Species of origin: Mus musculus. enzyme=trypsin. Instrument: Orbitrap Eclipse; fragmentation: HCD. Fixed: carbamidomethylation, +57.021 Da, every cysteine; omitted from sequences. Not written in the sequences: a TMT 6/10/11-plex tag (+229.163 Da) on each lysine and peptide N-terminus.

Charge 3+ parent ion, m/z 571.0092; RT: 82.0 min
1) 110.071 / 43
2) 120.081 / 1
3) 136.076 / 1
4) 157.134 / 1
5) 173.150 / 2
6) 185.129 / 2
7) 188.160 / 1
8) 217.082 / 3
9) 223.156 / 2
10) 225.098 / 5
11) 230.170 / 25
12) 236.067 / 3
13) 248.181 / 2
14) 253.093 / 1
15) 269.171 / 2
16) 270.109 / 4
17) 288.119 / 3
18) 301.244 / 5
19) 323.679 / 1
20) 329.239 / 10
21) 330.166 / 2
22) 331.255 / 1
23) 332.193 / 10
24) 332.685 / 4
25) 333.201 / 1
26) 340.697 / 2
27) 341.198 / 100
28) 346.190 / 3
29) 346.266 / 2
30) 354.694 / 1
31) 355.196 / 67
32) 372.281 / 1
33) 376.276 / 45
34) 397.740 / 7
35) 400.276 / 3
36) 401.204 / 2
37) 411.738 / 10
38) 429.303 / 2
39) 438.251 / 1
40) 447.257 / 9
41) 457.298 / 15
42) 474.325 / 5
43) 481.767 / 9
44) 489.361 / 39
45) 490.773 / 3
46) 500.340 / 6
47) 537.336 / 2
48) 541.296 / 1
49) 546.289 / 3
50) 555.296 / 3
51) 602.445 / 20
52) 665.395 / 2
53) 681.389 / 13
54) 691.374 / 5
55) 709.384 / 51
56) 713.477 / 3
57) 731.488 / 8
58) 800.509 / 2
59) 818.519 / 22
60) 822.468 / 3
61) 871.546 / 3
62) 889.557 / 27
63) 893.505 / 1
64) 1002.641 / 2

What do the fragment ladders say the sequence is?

The precursor sits at m/z 571.0092 with charge 3+, so the neutral mass is 1710.006 Da.

y series from the C-terminal end, starting value H2O + H+ (19.018):
y1 376.276: +357.258 = K(+229.16)
y2 489.361: +113.085 = L/I
y3 602.445: +113.084 = L/I
y4 731.488: +129.043 = E
y5 818.519: +87.031 = S
y6 889.557: +71.038 = A
y7 1002.641: +113.084 = L/I
From the final y ion to the whole peptide (MH+): 708.37 = residues left unassigned

b ladder from the N-terminus, baseline proton = 1.007:
b1 329.239: +328.232 = V with the terminal +229.16
b2 457.298: +128.059 = Q
b4 709.384: +252.086 = possibly D + H
b5 822.468: +113.084 = L/I
b6 893.505: +71.037 = A

Combined: VQ(252.086 Da)LASELLK. These steps give only the mass of each gap. I and L are not distinguished.

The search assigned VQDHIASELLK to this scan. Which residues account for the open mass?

DH weighs 252.086, for the gap of 252.086.
Whole peptide: calculated 1710.008 Da, measured 1710.006.

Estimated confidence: secure
Identified fragments: 355.196 = b4++, 709.384 = b4, 376.276 = y1, 110.071 = immonium H, 489.361 = y2, 889.557 = y6, 230.170 = intact tag, 818.519 = y5, 602.445 = y3, 457.298 = b2, 681.389 = a4, 329.239 = b1, 411.738 = b5++, 447.257 = b6++, 481.767 = b7-H2O++, 731.488 = y4, 691.374 = b4-H2O, 225.098 = internal DH-CO, 301.244 = a1, 270.109 = internal ASE-H2O, 490.773 = b7++, 217.082 = internal SE, 546.289 = b8-H2O++, 555.296 = b8++, 871.546 = y6-H2O, 346.190 = b4-H2O++, 713.477 = y4-H2O, 288.119 = internal ASE, 822.468 = b5, 1002.641 = y7, 330.166 = internal SEL, 401.204 = internal IASE, 800.509 = y5-H2O, 429.303 = a2, 185.129 = internal IA, 157.134 = internal IA-CO, 893.505 = b6, 253.093 = internal DH, 438.251 = b6-H2O++